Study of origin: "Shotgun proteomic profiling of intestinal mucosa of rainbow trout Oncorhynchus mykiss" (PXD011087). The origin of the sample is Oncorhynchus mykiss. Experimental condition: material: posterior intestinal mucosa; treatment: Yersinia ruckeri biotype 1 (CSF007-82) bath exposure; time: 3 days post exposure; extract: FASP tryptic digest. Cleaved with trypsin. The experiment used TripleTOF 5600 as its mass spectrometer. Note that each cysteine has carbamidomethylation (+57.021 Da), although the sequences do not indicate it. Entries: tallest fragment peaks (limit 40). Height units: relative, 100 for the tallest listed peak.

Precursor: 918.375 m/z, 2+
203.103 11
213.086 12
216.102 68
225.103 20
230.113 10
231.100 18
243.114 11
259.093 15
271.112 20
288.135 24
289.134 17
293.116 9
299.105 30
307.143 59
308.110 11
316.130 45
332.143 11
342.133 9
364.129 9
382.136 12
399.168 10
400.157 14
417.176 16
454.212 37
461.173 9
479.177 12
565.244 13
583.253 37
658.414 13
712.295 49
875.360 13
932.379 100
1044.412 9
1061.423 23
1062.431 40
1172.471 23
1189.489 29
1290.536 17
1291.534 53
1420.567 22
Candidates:
1. WETETQEGYEEFCK (near certain)
Monoisotopic mass: 1834.7356 Da; Explained intensity: 60%; Cleavages seen: 11 of 13; Precursor neutral mass: 1834.735 Da
Ions assigned: {"203.103": "int. ET-CO", "213.086": "int. ET-H2O", "230.113": "int. TQ", "231.100": "int. ET", "259.093": "int. EE", "288.135": "a(2)", "289.134": "y(2)-H2O", "307.143": "y(2)", "316.130": "b(2)", "332.143": "int. TET", "399.168": "b(3)-H2O", "417.176": "b(3)", "454.212": "y(3)", "479.177": "int. EGYE", "565.244": "y(4)-H2O", "583.253": "y(4)", "712.295": "y(5)", "875.360": "y(6)", "932.379": "y(7)", "1061.423": "y(8)", "1189.489": "y(9)", "1290.536": "y(10)"}